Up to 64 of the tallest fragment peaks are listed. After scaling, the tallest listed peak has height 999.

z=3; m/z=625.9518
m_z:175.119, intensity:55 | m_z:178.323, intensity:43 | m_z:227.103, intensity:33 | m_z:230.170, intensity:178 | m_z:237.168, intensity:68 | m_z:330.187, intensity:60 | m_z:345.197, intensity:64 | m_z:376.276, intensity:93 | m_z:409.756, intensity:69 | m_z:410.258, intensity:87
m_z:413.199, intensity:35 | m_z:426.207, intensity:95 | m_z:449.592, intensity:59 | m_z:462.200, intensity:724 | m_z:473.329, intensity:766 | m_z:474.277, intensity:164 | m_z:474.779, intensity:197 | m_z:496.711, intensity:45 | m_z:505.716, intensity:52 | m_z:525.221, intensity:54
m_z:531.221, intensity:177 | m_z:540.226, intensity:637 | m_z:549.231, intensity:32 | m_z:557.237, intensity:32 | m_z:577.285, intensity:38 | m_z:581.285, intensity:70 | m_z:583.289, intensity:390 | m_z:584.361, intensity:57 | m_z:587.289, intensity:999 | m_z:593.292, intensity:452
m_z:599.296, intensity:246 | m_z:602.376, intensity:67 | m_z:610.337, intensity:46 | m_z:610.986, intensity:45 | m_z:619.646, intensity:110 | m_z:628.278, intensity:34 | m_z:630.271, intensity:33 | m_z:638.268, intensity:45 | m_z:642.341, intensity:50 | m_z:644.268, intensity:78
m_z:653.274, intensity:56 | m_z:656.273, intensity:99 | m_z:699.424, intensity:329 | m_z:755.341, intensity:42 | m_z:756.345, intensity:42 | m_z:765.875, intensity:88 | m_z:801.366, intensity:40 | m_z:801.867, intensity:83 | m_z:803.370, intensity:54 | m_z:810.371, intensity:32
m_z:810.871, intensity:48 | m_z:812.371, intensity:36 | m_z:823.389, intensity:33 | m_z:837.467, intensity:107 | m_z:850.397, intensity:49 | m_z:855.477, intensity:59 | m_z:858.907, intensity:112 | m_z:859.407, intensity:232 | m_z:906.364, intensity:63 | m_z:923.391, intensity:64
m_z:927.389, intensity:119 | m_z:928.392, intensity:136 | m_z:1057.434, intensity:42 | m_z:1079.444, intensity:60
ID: [+229.1629]-GRSEC[+45.9877]DSS[+79.9663]PEPK[+229.1629] (confidence 75%); alternatively [+229.1629]-GRSEC[+45.9877]DS[+79.9663]SPEPK[+229.1629] (confidence 20%)
Protein's organism: Mus musculus
Measured neutral mass: 1874.834 Da
Ions assigned (first sequence):
m_z:175.119, intensity:55, id:n/a | m_z:178.323, intensity:43, id:n/a | m_z:227.103, intensity:33, id:int(PE) | m_z:230.170, intensity:178, id:tag ion | m_z:237.168, intensity:68, id:y2^2 | m_z:330.187, intensity:60, id:b4^2 | m_z:345.197, intensity:64, id:n/a | m_z:376.276, intensity:93, id:y1 | m_z:409.756, intensity:69, id:n/a | m_z:410.258, intensity:87, id:n/a
m_z:413.199, intensity:35, id:n/a | m_z:426.207, intensity:95, id:n/a | m_z:449.592, intensity:59, id:n/a | m_z:462.200, intensity:724, id:b6^2 | m_z:473.329, intensity:766, id:y2 | m_z:474.277, intensity:164, id:n/a | m_z:474.779, intensity:197, id:n/a | m_z:496.711, intensity:45, id:b7-H2O^2 | m_z:505.716, intensity:52, id:b7^2 | m_z:525.221, intensity:54, id:n/a
m_z:531.221, intensity:177, id:n/a | m_z:540.226, intensity:637, id:b8-H3PO4^2 | m_z:549.231, intensity:32, id:n/a | m_z:557.237, intensity:32, id:n/a | m_z:577.285, intensity:38, id:n/a | m_z:581.285, intensity:70, id:n/a | m_z:583.289, intensity:390, id:n/a | m_z:584.361, intensity:57, id:y3-H2O | m_z:587.289, intensity:999, id:n/a | m_z:593.292, intensity:452, id:precursor-H3PO4^3
m_z:599.296, intensity:246, id:n/a | m_z:602.376, intensity:67, id:y3 | m_z:610.337, intensity:46, id:n/a | m_z:610.986, intensity:45, id:n/a | m_z:619.646, intensity:110, id:n/a | m_z:628.278, intensity:34, id:n/a | m_z:630.271, intensity:33, id:n/a | m_z:638.268, intensity:45, id:n/a | m_z:642.341, intensity:50, id:b4-NH3 | m_z:644.268, intensity:78, id:n/a
m_z:653.274, intensity:56, id:b10-H3PO4^2 | m_z:656.273, intensity:99, id:n/a | m_z:699.424, intensity:329, id:y4 | m_z:755.341, intensity:42, id:n/a | m_z:756.345, intensity:42, id:n/a | m_z:765.875, intensity:88, id:n/a | m_z:801.366, intensity:40, id:n/a | m_z:801.867, intensity:83, id:n/a | m_z:803.370, intensity:54, id:n/a | m_z:810.371, intensity:32, id:n/a
m_z:810.871, intensity:48, id:n/a | m_z:812.371, intensity:36, id:n/a | m_z:823.389, intensity:33, id:n/a | m_z:837.467, intensity:107, id:n/a | m_z:850.397, intensity:49, id:n/a | m_z:855.477, intensity:59, id:y6-H3PO4 | m_z:858.907, intensity:112, id:n/a | m_z:859.407, intensity:232, id:n/a | m_z:906.364, intensity:63, id:b6-NH3 | m_z:923.391, intensity:64, id:b6
m_z:927.389, intensity:119, id:n/a | m_z:928.392, intensity:136, id:n/a | m_z:1057.434, intensity:42, id:n/a | m_z:1079.444, intensity:60, id:b8-H3PO4

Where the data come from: Source species: Mus musculus. The sample: strain: C57BL/6J; material: quadriceps muscle; extract: TiO2 phosphopeptide enrichment (acetyl-lysine flow-through); sex: male; mixed groups: young, aged, aged + Corylin, pooled reference. The enzyme used for digestion was trypsin. Recorded on Orbitrap Fusion Lumos.